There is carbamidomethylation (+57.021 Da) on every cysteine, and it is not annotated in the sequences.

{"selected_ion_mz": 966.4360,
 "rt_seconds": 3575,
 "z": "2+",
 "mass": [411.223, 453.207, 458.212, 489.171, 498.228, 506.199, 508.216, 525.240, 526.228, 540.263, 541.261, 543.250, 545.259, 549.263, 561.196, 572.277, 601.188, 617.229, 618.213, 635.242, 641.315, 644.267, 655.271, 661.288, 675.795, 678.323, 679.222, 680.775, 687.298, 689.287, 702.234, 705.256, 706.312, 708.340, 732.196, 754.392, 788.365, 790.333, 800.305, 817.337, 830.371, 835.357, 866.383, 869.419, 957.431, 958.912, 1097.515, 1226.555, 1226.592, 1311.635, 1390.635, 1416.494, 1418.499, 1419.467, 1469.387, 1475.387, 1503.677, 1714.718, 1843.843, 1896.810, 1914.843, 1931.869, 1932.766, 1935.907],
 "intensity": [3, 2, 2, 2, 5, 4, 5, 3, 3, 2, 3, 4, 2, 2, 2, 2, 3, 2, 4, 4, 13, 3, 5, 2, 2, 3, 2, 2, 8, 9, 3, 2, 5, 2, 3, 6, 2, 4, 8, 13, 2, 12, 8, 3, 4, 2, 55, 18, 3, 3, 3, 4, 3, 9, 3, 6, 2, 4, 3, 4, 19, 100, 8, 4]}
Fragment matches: 411.223 -> y3+, 540.263 -> y4+, 641.315 -> y5+, 754.392 -> y6+, 869.419 -> y7+, 1097.515 -> y9+, 549.263 -> y9++, 1226.555 -> y10+, 1503.677 -> y12+, 866.383 -> y15++, 543.250 -> b6+, 706.312 -> b7+, 835.357 -> b8+, 1714.718 -> y15-NH3+, 525.240 -> b6-H2O+, 526.228 -> b6-NH3+, 689.287 -> b7-NH3+, 817.337 -> b8-H2O+, 678.323 -> a7+, 957.431 -> p-H2O++, 1931.869 -> p+, 687.298 -> int. PMDITE
Interpretation: SIGGNNYEPMDITETYK
Reliability: high
Modified residues: none | Calculated monoisotopic mass: 1930.8619 Da | Share of listed intensity explained: 65% | Bonds covered: 10 of 16 | Stretches of unproven order: S1-I2, G3-N5, P9-M10, T15-K17

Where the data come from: The protease used was trypsin. Spectra from timsTOF Pro.